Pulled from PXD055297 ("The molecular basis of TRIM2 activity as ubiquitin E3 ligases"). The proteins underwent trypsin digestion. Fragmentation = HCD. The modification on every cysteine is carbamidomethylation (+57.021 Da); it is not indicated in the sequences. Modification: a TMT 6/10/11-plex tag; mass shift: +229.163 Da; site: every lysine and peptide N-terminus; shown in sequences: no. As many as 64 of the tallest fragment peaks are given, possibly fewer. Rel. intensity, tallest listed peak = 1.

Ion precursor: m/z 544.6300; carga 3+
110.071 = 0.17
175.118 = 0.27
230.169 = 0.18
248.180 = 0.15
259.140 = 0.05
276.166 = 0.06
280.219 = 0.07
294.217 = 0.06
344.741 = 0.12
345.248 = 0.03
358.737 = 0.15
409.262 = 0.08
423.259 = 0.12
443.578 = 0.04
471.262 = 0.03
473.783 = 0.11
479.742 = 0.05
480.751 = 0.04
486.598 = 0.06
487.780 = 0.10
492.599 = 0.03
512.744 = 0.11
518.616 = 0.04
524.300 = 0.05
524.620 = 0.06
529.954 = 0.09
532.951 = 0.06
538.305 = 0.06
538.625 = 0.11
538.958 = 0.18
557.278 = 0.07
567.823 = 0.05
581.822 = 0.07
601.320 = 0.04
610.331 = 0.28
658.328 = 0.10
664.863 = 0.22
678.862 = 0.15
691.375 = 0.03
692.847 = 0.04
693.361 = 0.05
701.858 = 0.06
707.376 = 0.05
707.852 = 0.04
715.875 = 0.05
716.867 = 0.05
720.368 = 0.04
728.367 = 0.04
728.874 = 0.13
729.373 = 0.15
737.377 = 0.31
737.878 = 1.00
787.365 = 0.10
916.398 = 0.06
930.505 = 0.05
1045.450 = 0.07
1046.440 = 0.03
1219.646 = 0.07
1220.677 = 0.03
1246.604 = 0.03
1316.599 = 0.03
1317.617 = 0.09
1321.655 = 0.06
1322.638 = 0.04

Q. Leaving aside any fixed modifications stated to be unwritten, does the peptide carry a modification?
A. The answer is no.

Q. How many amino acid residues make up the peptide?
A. 10 residues long.

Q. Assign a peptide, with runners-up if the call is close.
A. KEEETSGHTR - firm

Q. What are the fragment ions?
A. 175.118 y1, 276.166 y2, 557.278 y5, 658.328 y6, 787.365 y7, 916.398 y8, 1045.450 y9, 294.217 b1²⁺, 358.737 b2²⁺, 423.259 b3²⁺, 487.780 b4²⁺, 538.305 b5²⁺, 581.822 b6²⁺, 1219.646 b7, 610.331 b7²⁺, 678.862 b8²⁺, 729.373 b9²⁺, 259.140 y2-NH3, 601.320 b7-H2O²⁺, 720.368 b9-H2O²⁺, 538.625 p-H2O³⁺, 538.958 p-NH3³⁺, 110.071 imm(H), 230.169 tag ion

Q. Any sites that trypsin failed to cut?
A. The sequence shows 1: after K1.

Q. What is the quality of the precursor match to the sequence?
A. From the calculated m/z, 544.6300, an error of +0.1 ppm follows.